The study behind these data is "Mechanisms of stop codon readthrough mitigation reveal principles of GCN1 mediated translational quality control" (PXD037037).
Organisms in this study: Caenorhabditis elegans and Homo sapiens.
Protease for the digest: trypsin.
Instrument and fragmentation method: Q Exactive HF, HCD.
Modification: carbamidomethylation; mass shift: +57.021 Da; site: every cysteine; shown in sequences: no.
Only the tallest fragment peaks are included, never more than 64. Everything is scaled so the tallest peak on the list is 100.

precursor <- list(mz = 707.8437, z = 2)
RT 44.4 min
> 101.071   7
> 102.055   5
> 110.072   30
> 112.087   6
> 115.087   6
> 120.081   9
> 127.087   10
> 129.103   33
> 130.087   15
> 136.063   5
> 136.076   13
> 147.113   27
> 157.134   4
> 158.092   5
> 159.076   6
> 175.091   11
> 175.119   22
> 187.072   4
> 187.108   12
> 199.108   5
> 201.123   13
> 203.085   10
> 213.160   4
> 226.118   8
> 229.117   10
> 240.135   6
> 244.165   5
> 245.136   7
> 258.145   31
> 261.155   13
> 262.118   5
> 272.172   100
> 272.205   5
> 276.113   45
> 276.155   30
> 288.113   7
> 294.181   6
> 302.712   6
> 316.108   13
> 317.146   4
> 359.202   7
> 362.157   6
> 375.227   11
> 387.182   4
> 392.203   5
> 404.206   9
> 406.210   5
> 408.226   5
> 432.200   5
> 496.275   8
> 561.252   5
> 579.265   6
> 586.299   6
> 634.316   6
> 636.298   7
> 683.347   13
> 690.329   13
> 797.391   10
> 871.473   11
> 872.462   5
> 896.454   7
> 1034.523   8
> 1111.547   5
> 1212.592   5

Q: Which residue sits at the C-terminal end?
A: R, that is, arginine.

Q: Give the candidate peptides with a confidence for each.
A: AMTGSAVNPQADPR
Est. probability: 99%
Other candidates: none

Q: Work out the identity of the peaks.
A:
ion	m/z
y1	175.119
y2	272.172
y5	586.299
y6	683.347
y7	797.391
y8	896.454
y11	1111.547
y12	1212.592
b2	203.085
y1-NH3	158.092
a2	175.091
int SAV-H2O	240.135
int SAV	258.145
int TGSA	317.146
immonium Q	101.071
immonium R-NH3	112.087

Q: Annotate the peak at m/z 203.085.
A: m/z 203.085: b2, the first 2 residues (AM), charge 1+.